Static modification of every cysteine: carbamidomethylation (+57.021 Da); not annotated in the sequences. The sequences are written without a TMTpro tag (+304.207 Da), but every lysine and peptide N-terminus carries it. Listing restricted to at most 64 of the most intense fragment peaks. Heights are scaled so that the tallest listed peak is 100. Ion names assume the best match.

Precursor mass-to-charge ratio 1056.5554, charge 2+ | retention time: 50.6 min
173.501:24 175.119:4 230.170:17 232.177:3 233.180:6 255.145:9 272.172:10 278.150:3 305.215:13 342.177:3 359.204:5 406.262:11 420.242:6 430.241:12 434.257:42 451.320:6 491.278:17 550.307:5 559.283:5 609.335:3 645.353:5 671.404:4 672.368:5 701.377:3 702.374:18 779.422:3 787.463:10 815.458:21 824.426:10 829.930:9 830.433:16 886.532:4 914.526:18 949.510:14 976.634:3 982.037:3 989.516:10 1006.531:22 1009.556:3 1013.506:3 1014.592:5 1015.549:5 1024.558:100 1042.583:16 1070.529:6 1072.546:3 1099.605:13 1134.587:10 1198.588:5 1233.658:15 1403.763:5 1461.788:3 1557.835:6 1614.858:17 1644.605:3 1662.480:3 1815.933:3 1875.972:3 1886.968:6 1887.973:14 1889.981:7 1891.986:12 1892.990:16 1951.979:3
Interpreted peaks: {"175.119": "y1+", "255.145": "y2-NH3+", "272.172": "y2+", "305.215": "tag ion", "342.177": "y3-NH3+", "359.204": "y3+", "406.262": "a1+", "430.241": "y4+", "434.257": "b1+", "491.278": "b2+", "559.283": "y5+", "645.353": "b4+", "672.368": "y6+", "702.374": "b5+", "787.463": "a6+", "815.458": "b6+", "886.532": "a7+", "914.526": "b7+", "949.510": "y9-CH4SO+", "1006.531": "y10-CH4SO+", "1013.506": "y9+", "1014.592": "a8+", "1024.558": "parent-CH4SO++", "1042.583": "b8+", "1070.529": "y10+", "1099.605": "b9+", "1134.587": "y11-CH4SO+", "1198.588": "y11+", "1233.658": "y12-CH4SO+", "1403.763": "y14-CH4SO+", "1557.835": "y16-CH4SO+", "1614.858": "y17-CH4SO+"}
Top candidate: EGPGGIVQGPPM(+15.99)LEASPR
Confidence in the match: 99%
PTMs: oxidation on M12
Chemical formula: C85[13C]7H151N23[15N]2O29S
Calculated monoisotopic mass: 2111.1006 Da
Precursor mass error: -2.1 ppm
Intensity explained: 67%
Cleavages seen: 14 of 17
Residues the ladder does not order: P3-G4, P10-M12

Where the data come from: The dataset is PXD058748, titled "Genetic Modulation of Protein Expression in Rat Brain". Sampled organism(s): Rattus norvegicus. Recorded for this sample: material: whole brain. Digestion protease: trypsin. The instrument was Orbitrap Fusion, and the fragmentation method was HCD.